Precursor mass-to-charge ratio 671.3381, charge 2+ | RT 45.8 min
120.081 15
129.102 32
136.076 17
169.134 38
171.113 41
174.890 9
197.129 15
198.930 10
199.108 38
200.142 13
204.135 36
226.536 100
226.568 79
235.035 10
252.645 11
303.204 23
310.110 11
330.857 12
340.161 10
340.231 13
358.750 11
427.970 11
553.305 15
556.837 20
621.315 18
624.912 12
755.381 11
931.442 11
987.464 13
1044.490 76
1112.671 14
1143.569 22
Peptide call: TPVGGETFSYVGK
Match confidence: confident, 99%
Elemental formula: C61H92N14O20
Intensity explained: 41%
Observed mass: 1340.662 Da
Order not shown by the fragments: T1-P2, G4-F8, S9-Y10, G12-K13
Assignments: immonium F = 120.081, y1-H2O = 129.102, immonium Y = 136.076, a2 = 171.113, b2 = 199.108, y2 = 204.135, y3 = 303.204, y5 = 553.305, y10 = 1044.490, y11 = 1143.569

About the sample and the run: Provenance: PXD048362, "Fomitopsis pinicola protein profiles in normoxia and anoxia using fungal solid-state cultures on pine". Sample origin: Fomitopsis pinicola. Shotgun proteomics compared the brown-rot fungus Fomitopsis pinicola grown in solid-state culture on pine wood under normoxia (air) and anoxia (nitrogen). The aim was to characterise the molecular changes, including wood-degrading enzymes, induced by each atmosphere. Protein digestion was performed with trypsin. Data acquired on Orbitrap Exploris 480.